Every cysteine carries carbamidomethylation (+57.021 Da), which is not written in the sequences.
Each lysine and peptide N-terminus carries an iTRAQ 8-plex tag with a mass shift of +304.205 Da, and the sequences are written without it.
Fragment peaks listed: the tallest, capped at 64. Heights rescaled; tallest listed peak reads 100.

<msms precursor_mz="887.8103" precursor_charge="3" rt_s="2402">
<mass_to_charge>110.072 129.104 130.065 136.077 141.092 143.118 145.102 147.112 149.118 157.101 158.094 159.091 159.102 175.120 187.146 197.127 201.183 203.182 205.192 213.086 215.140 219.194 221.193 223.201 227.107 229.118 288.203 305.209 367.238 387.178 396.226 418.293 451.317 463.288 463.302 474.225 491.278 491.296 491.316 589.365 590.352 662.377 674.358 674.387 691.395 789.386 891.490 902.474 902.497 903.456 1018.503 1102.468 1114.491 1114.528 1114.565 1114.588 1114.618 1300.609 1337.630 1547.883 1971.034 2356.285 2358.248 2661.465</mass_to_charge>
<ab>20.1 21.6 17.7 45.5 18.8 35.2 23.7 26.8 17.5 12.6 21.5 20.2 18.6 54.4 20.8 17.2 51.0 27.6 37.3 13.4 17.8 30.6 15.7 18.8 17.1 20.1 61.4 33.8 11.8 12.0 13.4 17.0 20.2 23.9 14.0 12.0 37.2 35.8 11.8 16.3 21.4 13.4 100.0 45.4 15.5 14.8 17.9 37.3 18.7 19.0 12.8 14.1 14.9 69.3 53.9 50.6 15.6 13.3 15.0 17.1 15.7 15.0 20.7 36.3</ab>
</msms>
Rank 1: WVTYFNKPDIDAWELR (99%)
Modifications: only the fixed ones; Error: -4.6 ppm; Share of listed intensity explained: 36%; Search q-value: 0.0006; From protein: Cytochrome c oxidase subunit 5A, mitochondrial (COX5A, A0ABI7ZZQ5); Position in protein: 58-73; Taxon: Felis catus; Precursor neutral mass: 2660.409 Da; Residues whose order the peaks leave open: Y4-K7, P8-D9, A12-E14
Interpreted peaks: 136.077 is imm Y, 158.094 is y1-NH3, 159.091 is imm W, 175.120 is y1, 288.203 is y2, 463.302 is a1, 491.296 is b1, 590.352 is b2, 674.358 is y5, 691.395 is b3, 789.386 is y6, 902.474 is y7, 1114.565 is y9, 1114.588 is b13-NH3(2+), 1547.883 is b7, 1971.034 is y13

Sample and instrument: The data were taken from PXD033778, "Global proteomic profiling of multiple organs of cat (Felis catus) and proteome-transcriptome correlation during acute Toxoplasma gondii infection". The analysed material came from Felis catus. Recorded for this sample: time: 7 days post-infection. Peptides were produced with trypsin as the protease. The instrument was TripleTOF 5600.